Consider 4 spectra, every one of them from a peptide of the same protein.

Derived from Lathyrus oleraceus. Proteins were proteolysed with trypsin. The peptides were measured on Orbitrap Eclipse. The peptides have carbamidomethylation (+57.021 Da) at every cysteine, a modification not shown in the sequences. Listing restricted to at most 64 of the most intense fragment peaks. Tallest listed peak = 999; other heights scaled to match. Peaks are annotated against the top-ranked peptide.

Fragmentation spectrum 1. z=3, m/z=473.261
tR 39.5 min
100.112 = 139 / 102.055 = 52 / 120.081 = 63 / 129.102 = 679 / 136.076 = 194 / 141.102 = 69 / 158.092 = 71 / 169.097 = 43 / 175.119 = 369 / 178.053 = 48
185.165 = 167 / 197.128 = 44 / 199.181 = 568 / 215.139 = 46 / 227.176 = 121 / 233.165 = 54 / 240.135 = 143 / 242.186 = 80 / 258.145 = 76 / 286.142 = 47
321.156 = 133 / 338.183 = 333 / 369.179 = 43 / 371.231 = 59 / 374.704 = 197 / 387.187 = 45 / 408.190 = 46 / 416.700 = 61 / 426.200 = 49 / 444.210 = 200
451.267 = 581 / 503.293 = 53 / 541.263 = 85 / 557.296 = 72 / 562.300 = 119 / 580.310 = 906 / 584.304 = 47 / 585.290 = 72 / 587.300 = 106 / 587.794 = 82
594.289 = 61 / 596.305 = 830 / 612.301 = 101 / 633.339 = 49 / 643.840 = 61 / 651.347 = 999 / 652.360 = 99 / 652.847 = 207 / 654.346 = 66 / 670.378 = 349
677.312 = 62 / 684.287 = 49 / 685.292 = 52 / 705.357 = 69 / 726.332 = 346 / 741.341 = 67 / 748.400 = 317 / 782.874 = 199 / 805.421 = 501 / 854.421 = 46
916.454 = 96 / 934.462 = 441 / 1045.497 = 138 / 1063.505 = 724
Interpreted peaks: immonium E at 102.055, immonium Y at 136.076, PA-CO internal at 141.102, y(1)-NH3 at 158.092, PA internal at 169.097, y(1) at 175.119, a(2) at 199.181, b(2) at 227.176, KE-H2O internal at 240.135, IK internal at 242.186, KE internal at 258.145, y(2)-NH3 at 321.156, y(2) at 338.183, KEE-H2O internal at 369.179, IKE internal at 371.231, y(6)^2+ at 374.704, KEE internal at 387.187, KEEG internal at 444.210, y(3) at 451.267, y(4)-H2O at 562.300, y(4) at 580.310, y(10)-H2O^2+ at 587.300, y(10)-NH3^2+ at 587.794, y(10)^2+ at 596.305, y(5)-H2O at 633.339, y(11)-H2O^2+ at 643.840, y(5) at 651.347, y(11)^2+ at 652.847, b(6) at 670.378, y(6) at 748.400, y(7) at 805.421, y(8)-H2O at 916.454, y(8) at 934.462, y(9)-H2O at 1045.497, y(9) at 1063.505
Likeliest peptide: IIKEEGPAELYR
Confidence: firm, 99%
Runners-up: -

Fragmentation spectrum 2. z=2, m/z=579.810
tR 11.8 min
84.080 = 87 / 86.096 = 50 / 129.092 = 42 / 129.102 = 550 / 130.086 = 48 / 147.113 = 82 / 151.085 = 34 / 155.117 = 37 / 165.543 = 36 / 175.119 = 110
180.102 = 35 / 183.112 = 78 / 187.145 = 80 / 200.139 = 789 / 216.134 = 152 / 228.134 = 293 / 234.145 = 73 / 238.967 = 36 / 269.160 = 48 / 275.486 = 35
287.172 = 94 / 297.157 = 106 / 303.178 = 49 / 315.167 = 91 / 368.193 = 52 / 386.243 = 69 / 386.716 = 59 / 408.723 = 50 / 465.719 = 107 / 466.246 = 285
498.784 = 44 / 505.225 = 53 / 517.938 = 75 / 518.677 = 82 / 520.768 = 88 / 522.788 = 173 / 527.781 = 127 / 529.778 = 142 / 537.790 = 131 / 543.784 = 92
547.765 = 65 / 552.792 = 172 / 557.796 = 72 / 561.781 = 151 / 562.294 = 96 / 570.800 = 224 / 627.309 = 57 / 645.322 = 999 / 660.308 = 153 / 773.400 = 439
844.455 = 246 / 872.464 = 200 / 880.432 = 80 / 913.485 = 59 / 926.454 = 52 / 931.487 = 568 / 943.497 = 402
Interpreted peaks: immonium K-NH3 at 84.080, immonium L/I at 86.096, y(1)-H2O at 129.102, y(1)-NH3 at 130.086, y(1) at 147.113, a(2) at 200.139, y(2)-H2O at 216.134, b(2) at 228.134, y(2) at 234.145, a(3) at 287.172, b(3)-H2O at 297.157, b(3) at 315.167, b(4)-H2O at 368.193, y(9)^2+ at 466.246, y(10)^2+ at 522.788, prec-H2O^2+ at 570.800, y(6)-H2O at 627.309, y(6) at 645.322, y(8) at 844.455, y(9)-H2O at 913.485, y(9) at 931.487
Likeliest peptide: NLSAKPGEQSK
Confidence: firm, 99%
Runners-up: -

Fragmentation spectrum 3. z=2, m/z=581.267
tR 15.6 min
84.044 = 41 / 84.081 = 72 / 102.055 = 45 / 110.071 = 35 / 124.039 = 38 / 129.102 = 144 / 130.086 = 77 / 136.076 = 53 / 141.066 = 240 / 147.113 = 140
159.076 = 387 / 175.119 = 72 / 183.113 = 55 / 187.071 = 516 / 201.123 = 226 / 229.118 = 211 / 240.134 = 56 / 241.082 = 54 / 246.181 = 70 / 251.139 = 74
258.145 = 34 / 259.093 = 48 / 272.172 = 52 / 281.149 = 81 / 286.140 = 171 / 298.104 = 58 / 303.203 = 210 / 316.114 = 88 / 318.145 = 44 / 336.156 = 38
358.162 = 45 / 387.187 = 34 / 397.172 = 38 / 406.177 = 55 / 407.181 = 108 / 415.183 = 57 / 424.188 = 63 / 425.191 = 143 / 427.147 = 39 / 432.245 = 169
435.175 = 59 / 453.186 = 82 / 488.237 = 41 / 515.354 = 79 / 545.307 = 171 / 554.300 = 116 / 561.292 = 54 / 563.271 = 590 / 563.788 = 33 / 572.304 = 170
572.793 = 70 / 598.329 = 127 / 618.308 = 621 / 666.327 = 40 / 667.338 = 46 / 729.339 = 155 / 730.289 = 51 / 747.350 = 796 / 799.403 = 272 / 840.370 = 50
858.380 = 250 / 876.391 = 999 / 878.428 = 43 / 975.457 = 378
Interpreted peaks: immonium E-H2O at 84.044, immonium K-NH3 at 84.081, immonium E at 102.055, y(1)-H2O at 129.102, y(1)-NH3 at 130.086, y(1) at 147.113, a(2) at 159.076, b(2) at 187.071, EV-CO internal at 201.123, EV internal at 229.118, EE-H2O internal at 241.082, y(2) at 246.181, a(3) at 258.145, EE internal at 259.093, y(5)^2+ at 281.149, b(3) at 286.140, EEG-H2O internal at 298.104, y(3) at 303.203, EEG internal at 316.114, EVE internal at 358.162, a(4) at 387.187, b(4)-H2O at 397.172, b(4) at 415.183, y(4) at 432.245, y(9)^2+ at 488.237, y(5) at 561.292, y(6) at 618.308, y(7)-H2O at 729.339, b(7) at 730.289, y(7) at 747.350, y(8)-H2O at 858.380, y(8) at 876.391, y(9) at 975.457
Likeliest peptide: GEVEEGEEGVK
Confidence: firm, 99%
Runners-up: -

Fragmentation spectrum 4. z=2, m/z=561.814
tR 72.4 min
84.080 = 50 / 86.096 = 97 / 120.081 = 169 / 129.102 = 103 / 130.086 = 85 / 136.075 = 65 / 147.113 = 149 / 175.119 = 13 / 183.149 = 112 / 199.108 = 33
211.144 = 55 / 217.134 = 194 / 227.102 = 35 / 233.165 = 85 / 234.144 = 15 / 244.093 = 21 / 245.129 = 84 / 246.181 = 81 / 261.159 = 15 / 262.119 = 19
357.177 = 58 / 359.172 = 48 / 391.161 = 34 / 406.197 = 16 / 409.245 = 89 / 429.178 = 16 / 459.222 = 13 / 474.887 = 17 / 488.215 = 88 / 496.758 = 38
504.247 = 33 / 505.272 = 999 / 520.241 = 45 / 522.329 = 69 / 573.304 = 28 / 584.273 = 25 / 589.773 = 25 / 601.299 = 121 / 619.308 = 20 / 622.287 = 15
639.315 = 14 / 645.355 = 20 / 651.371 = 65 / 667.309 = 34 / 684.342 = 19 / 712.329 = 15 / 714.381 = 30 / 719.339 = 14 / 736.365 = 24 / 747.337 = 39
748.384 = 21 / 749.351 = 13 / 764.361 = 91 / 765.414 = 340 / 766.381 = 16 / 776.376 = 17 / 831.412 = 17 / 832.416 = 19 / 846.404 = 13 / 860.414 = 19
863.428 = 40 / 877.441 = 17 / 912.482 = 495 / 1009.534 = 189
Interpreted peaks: immonium K-NH3 at 84.080, immonium L/I at 86.096, immonium F at 120.081, y(1)-H2O at 129.102, y(1)-NH3 at 130.086, immonium Y at 136.075, y(1) at 147.113, a(2) at 183.149, b(2) at 211.144, PF-CO internal at 217.134, NE internal at 244.093, PF internal at 245.129, y(2) at 246.181, FN internal at 262.119, NEL internal at 357.177, PFN internal at 359.172, FNE internal at 391.161, ELY internal at 406.197, y(3) at 409.245, PFNE internal at 488.215, y(8)-NH3^2+ at 496.758, FNEL internal at 504.247, y(8)^2+ at 505.272, NELY internal at 520.241, y(4) at 522.329, a(5) at 573.304, b(5)-NH3 at 584.273, b(5) at 601.299, y(5) at 651.371, b(6) at 714.381, y(6)-NH3 at 748.384, PFNELY internal at 764.361, y(6) at 765.414, b(7)-NH3 at 860.414, b(7) at 877.441, y(7) at 912.482, y(8) at 1009.534
Likeliest peptide: LPFNELYVK
Confidence: firm, 99%
Runners-up: -

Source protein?
Adenine nucleotide transporter bt1 (KIW84_051024, A0A9D4WKY1, Pisum sativum).

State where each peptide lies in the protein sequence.
LPFNELYVK (60-68), GEVEEGEEGVK (85-95), NLSAKPGEQSK (194-204), IIKEEGPAELYR (252-263).

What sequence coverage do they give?
Coverage: 43 of 395 residues, 11%.